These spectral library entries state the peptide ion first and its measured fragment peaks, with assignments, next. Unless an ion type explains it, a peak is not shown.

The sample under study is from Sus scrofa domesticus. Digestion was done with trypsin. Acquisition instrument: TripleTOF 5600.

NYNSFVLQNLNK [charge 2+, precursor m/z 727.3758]
120.079 (60) = Imm-F
129.102 (85) = y1-H2O
136.075 (204) = Imm-Y
202.083 (94) = NS internal
228.133 (134) = NL internal
244.133 (60) = y2-NH3
250.119 (951) = a2
261.084 (91) = b2-NH3
261.157 (192) = y2
278.113 (494) = b2
349.149 (103) = NSF internal
374.243 (143) = y3
375.132 (162) = b3-NH3
392.159 (135) = b3
461.175 (78) = b4-H2O
471.260 (69) = y4-NH3
479.188 (117) = b4
488.281 (403) = y4
599.313 (155) = y5-NH3
608.249 (86) = b5-H2O
609.229 (60) = b5-NH3
616.342 (518) = y5
626.254 (69) = b5
708.296 (129) = b6-NH3
712.407 (69) = y6-NH3
725.322 (109) = b6
811.470 (104) = y7-NH3
828.495 (852) = y7
975.563 (697) = y8
1062.595 (813) = y9
1159.610 (251) = y10-NH3
1176.640 (1000) = y10
1193.589 (128) = b10
Est. probability: 99%

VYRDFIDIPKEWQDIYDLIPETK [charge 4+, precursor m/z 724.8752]
130.085 (66) = y1-NH3
136.076 (262) = Imm-Y
248.159 (224) = y2
279.099 (66) = YD internal
377.204 (164) = y3
455.219 (123) = b7++
474.257 (1000) = y4
569.318 (66) = y5-H2O
587.350 (166) = y5
679.865 (98) = b11-H2O++
681.331 (98) = b5
700.428 (230) = y6
815.437 (356) = y7
903.436 (458) = b14++
909.453 (726) = b7
978.511 (361) = y8
1022.523 (630) = b8
1090.029 (66) = b17-H2O++
1099.025 (230) = b17++
1155.568 (66) = b18++
1918.974 (197) = b15
Est. probability: 99%

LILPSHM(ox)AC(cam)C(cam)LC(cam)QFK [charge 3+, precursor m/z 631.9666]
110.071 (76) = Imm-H
120.080 (42) = Imm-F
147.113 (34) = y1
199.181 (786) = a2
225.097 (76) = SH internal
227.175 (553) = b2
294.181 (116) = y2
340.261 (108) = b3
404.230 (67) = y3-H2O
405.211 (110) = y3-NH3
435.239 (59) = LPSH internal
518.882 (46) = y12+++
556.579 (116) = y13+++
582.271 (230) = y4
695.363 (93) = y5
729.287 (83) = y11++
768.809 (76) = y12-H2O++
825.359 (42) = y13-H2O++
855.383 (158) = y6
1015.407 (140) = y7
1086.450 (287) = y8
1169.493 (148) = y9-CH4SO
1216.472 (25) = y9-NH3
1233.484 (255) = y9
1306.556 (84) = y10-CH4SO
1370.552 (149) = y10
1393.576 (35) = y11-CH4SO
1457.597 (42) = y11
1554.639 (1000) = y12
1603.722 (222) = y13-CH4SO
1667.720 (876) = y13
1780.818 (99) = y14
Est. probability: 99%

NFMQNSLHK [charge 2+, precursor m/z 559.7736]
110.071 (148) = Imm-H
120.080 (220) = Imm-F
234.123 (1000) = a2
262.121 (311) = b2
284.168 (220) = y2
375.151 (56) = b3-H2O
393.156 (113) = b3
397.254 (56) = y3
598.329 (94) = y5
708.385 (94) = y6-H2O
726.390 (167) = y6
857.435 (399) = y7
Est. probability: 99%